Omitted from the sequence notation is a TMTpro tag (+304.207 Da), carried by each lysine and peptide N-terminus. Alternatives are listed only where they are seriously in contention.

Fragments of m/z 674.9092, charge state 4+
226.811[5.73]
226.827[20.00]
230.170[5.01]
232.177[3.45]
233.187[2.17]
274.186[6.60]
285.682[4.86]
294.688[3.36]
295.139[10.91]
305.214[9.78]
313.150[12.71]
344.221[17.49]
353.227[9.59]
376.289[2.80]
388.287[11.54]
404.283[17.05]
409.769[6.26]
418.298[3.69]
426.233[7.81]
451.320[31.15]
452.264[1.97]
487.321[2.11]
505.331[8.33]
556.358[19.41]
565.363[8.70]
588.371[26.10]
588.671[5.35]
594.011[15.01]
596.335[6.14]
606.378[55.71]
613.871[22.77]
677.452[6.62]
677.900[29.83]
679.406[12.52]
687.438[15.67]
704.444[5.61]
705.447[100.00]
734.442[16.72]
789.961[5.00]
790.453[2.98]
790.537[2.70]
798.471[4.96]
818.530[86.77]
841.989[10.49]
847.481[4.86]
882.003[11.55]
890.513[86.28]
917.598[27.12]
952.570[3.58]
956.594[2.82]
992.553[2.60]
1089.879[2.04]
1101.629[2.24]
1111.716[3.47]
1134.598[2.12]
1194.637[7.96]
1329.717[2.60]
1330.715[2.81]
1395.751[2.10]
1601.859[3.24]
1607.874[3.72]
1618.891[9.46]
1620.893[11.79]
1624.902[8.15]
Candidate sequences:
* VTTVLVPSQLQDKNNK (very high, 99%)
Molecular formula: C101[13C]21H209N25[15N]6O35; Calculated mass: 2695.6054 Da; Backbone bonds with an ion: 15 of 15; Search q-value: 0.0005; Residues whose order the peaks leave open: none
Fragment ions: 295.14 = internal-PSQ-H2O, 305.21 = intact tag, 313.15 = internal-PSQ, 376.29 = a(1), 404.28 = b(1), 426.23 = internal-PSQL, 451.32 = y(1), 487.32 = b(2)-H2O, 505.33 = b(2), 556.36 = y(4)++, 565.36 = y(2), 588.37 = b(3)-H2O, 594.01 = y(10)+++, 606.38 = b(3), 613.87 = y(5)++, 677.45 = a(4), 677.90 = y(6)++, 679.41 = y(3), 687.44 = b(4)-H2O, 705.45 = b(4), 734.44 = y(7)++, 789.96 = y(8)-NH3++, 790.54 = a(5), 798.47 = y(8)++, 818.53 = b(5), 841.99 = y(9)++, 882.00 = y(10)-NH3++, 890.51 = y(10)++, 917.60 = b(6), 1111.72 = y(4)

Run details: Proteolysis: trypsin. The measurements were made on Orbitrap Fusion Lumos.